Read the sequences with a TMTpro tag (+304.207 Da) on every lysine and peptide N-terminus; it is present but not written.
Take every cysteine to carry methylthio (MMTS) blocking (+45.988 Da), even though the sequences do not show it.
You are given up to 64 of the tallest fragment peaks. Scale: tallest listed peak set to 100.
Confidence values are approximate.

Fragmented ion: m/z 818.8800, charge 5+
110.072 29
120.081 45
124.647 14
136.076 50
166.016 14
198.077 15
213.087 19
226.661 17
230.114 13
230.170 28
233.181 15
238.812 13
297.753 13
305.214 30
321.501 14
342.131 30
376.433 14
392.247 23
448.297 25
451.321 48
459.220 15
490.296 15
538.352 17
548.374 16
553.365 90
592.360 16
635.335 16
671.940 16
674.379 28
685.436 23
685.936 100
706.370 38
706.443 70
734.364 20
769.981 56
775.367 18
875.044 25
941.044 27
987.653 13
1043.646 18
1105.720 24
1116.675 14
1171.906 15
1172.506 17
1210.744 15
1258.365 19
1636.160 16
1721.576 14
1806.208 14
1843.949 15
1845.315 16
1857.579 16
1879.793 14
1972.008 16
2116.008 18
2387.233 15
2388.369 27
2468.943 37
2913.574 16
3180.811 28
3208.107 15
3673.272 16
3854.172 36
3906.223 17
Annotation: 451.32 y1; 538.35 y2; 706.44 y4; 875.04 y11++; 448.30 b3++; 1105.72 b5; 553.37 b5++; 685.94 b8++; 769.98 b10++; 592.36 y3-NH3; 342.13 int. PDE; 136.08 imm(Y); 305.21 cleaved tag
Interpretation: ASKPLPPAPAPDEYLVSPITGEKIPASK
Confidence: 0.90
Monoisotopic mass: 4089.3872 Da | Bonds covered: 8 of 27 | From protein: Splicing factor 3A subunit 1 (SF3A1, Q15459) | Residues: 397-424 | Observed mass: 4089.364 Da

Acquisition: The sample was prepared from Homo sapiens. Proteolysis: trypsin. These are HCD spectra acquired on Orbitrap Exploris 480.